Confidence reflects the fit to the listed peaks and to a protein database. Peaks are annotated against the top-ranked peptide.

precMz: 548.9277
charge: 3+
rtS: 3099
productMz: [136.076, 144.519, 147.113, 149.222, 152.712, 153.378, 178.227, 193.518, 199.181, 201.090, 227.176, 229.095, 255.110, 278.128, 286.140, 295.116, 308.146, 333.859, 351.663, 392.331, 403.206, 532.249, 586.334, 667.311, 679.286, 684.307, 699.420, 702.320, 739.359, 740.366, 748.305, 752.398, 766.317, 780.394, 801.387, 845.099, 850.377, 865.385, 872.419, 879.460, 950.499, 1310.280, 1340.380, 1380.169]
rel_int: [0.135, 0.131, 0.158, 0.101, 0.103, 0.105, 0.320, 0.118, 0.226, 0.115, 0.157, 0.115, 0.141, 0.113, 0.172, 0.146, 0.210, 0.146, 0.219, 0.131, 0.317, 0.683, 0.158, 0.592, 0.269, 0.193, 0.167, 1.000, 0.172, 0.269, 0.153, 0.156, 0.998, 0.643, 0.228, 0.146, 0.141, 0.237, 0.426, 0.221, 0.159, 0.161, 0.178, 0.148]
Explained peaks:
403.21,y3
532.25,y4
667.31,b5
679.29,y5
702.32,y6-CH4SO
748.31,y6-H2O
752.40,a6
766.32,y6
780.39,b6
801.39,y7-CH4SO
865.39,y7
879.46,b7
Best hit: KFEDFLVSM[+15.9949]ENNR
Conf.: 99%
Next best: none
Modified residues: oxidation on M9; Elemental formula: C71H109N19O24S; Calculated mass: 1643.7614 Da; Precursor mass error: -0.1 ppm; Explained intensity: 51%; Backbone bonds with an ion: 6 of 12; Measured neutral mass: 1643.761 Da

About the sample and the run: Digestion protease: trypsin. The mass spectrometer was Orbitrap Fusion Lumos.